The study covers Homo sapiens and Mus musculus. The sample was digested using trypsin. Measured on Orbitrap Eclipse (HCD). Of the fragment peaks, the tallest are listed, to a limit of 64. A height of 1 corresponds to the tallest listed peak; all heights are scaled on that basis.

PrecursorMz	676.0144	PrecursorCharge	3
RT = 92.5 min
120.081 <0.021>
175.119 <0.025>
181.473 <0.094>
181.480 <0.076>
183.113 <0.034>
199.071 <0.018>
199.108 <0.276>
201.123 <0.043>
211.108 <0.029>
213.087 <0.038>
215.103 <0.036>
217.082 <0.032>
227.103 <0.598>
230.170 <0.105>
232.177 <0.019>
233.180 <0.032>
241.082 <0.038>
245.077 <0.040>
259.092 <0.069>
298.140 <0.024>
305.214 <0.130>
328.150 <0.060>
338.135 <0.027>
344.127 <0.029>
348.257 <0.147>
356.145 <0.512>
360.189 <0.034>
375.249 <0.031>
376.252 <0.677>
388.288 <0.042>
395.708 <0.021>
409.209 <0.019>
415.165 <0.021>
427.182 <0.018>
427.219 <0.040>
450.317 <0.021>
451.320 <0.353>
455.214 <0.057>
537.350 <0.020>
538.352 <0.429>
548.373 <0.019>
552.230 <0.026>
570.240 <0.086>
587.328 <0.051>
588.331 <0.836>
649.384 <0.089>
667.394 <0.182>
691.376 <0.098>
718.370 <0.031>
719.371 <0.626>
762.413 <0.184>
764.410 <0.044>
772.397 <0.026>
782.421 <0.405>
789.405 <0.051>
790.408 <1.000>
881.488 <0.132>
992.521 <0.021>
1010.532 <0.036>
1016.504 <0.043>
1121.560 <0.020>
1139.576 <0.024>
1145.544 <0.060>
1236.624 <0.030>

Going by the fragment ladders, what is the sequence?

Precursor m/z 676.0144 at 3+ works out to 2025.021 Da neutral mass.

y ions read from the C-terminal end; the starting point is water plus a proton (19.018):
y1 451.320: +432.302 = K(+304.21)
y2 538.352: +87.032 = S
y3 667.394: +129.042 = E
y4 782.421: +115.027 = D
y5 881.488: +99.067 = V
y6 1010.532: +129.044 = E
y7 1139.576: +129.044 = E
y8 1236.624: +97.048 = P
MH+ minus the last y ion: 789.40 = an unassigned stretch

Starting from a proton (1.007), the b series reads from the N-terminus:
b1 376.252: +375.245 = A with the terminal +304.21
b3 588.331: +212.079 = maybe D + P; order not shown
b4 719.371: +131.040 = M
b5 790.408: +71.037 = A
b7 1016.504: +226.096 = maybe E + P; order not shown
b8 1145.544: +129.040 = E

Reading, N- to C-terminus: (+304.21)-A[212.079]MAPEEVDESK(+304.21) (unresolved stretches are given as masses).

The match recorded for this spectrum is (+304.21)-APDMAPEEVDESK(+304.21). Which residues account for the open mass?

212.079 Da is PD, whose residues add up to 212.080.
Whole peptide: calculated 2025.022 Da, measured 2025.021.

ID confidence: very strong, 99%
Interpreted peaks: 451.32 y(1); 538.35 y(2); 667.39 y(3); 782.42 y(4); 881.49 y(5); 1010.53 y(6); 1139.58 y(7); 1236.62 y(8); 376.25 b(1); 588.33 b(3); 719.37 b(4); 790.41 b(5); 1016.50 b(7); 1145.54 b(8); 649.38 y(3)-H2O; 764.41 y(4)-H2O; 992.52 y(6)-H2O; 1121.56 y(7)-H2O; 772.40 b(5)-H2O; 348.26 a(1); 691.38 a(4); 762.41 a(5); 199.07 internal ES-H2O; 199.11 internal PE-CO; 213.09 internal PD; 215.10 internal VD; 217.08 internal ES; 227.10 internal PE; 241.08 internal EE-H2O; 245.08 internal DE; 259.09 internal EE; 298.14 internal APE; 338.14 internal PEE-H2O; 344.13 internal PDM; 356.15 internal PEE; 415.17 internal PDMA; 427.18 internal APEE; 455.21 internal PEEV; 570.24 internal PEEVD; 305.21 intact tag